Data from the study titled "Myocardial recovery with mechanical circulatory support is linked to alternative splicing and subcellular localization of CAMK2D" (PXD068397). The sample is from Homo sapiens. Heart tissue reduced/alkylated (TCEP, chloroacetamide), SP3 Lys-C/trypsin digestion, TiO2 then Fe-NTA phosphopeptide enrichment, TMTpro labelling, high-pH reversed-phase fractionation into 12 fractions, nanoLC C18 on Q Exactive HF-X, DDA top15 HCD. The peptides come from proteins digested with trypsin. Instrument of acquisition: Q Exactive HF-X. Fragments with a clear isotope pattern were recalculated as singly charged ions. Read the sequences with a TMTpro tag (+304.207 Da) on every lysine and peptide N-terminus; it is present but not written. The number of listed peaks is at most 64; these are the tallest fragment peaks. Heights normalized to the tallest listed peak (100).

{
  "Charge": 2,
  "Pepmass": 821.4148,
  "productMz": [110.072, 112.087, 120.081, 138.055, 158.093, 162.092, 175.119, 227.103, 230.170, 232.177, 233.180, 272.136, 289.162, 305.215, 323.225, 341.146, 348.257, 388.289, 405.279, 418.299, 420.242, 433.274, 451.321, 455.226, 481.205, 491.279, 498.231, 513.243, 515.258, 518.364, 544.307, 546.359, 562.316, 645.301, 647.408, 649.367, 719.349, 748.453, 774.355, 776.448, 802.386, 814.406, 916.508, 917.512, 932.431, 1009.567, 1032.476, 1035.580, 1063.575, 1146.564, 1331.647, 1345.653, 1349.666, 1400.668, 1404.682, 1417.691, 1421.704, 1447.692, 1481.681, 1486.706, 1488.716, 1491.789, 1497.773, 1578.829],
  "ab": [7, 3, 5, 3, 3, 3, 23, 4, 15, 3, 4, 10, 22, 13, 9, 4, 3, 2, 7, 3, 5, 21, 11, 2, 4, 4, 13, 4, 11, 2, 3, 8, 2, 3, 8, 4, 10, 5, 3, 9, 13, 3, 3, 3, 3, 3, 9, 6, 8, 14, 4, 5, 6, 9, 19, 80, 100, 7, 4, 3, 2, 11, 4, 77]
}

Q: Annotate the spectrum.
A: 175.119 -> y1, 289.162 -> y2, 515.258 -> y4, 719.349 -> y6, 433.274 -> b1, 546.359 -> b2, 647.408 -> b3, 776.448 -> b4, 158.093 -> y1-17, 272.136 -> y2-17, 498.231 -> y4-17, 645.301 -> y5-17, 802.386 -> y7-64, 1032.476 -> y9-64, 916.508 -> b6-64, 1063.575 -> b7-64, 405.279 -> a1, 518.364 -> a2, 748.453 -> a4, 341.146 -> int(PEN), 112.087 -> imm(R-17), 120.081 -> imm(F), 305.215 -> whole tag, 917.512 -> b6-64 M+1

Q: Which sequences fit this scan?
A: QLTEM[Oxidation]GFPENR (very strong)

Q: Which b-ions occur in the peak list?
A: b1, b2, b3 and b4.

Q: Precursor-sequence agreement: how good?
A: -0.2 ppm, based on a calculated m/z of 821.4149.